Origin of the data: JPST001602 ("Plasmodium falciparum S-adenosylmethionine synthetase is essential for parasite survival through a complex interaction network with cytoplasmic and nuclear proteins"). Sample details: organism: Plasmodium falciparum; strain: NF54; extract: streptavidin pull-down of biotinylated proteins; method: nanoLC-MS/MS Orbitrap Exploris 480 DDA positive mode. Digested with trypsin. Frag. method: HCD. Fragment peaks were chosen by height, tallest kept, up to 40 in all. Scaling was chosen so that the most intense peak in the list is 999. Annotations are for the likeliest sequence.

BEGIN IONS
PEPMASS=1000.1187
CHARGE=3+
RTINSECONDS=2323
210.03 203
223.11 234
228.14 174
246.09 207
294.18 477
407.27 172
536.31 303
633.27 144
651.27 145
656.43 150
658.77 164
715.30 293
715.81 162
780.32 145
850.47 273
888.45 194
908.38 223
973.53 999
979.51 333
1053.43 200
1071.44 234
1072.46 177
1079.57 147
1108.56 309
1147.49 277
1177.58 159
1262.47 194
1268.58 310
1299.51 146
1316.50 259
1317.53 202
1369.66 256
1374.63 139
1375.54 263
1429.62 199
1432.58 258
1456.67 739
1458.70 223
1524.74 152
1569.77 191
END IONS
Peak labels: 294.18 -> y2 +FK, 407.27 -> y3 +I, 536.31 -> y4 +E, 850.47 -> y7 +SNI, 979.51 -> y8 +E, 1108.56 -> y9 +E, 1268.58 -> y10 +C[+57.0215], 1369.66 -> y11 +T, 1456.67 -> y12 +S, 1569.77 -> y13 +L, 651.27 -> b5, 780.32 -> b6 +E, 908.38 -> b7 +Q, 1071.44 -> b8 +Y, 1316.50 -> b10 +MN, 658.77 -> b10 2+, 1429.62 -> b11 +L, 715.30 -> b11 2+, 633.27 -> b5-H2O, 1053.43 -> b8-H2O, 1299.51 -> b10-NH3, 228.14 -> internal NL, 246.09 -> internal MN
Assignment: EDDKYEQYMNLLSTC[+57.0215]EESNIEIFK
ID confidence: secure, 99%
Molecular formula: C129H196N30O48S2
Matched intensity: 59%
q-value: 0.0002
Precursor neutral mass: 2997.334 Da
Residues whose order the peaks leave open: E1-Y5, M9-N10, S18-I20, F23-K24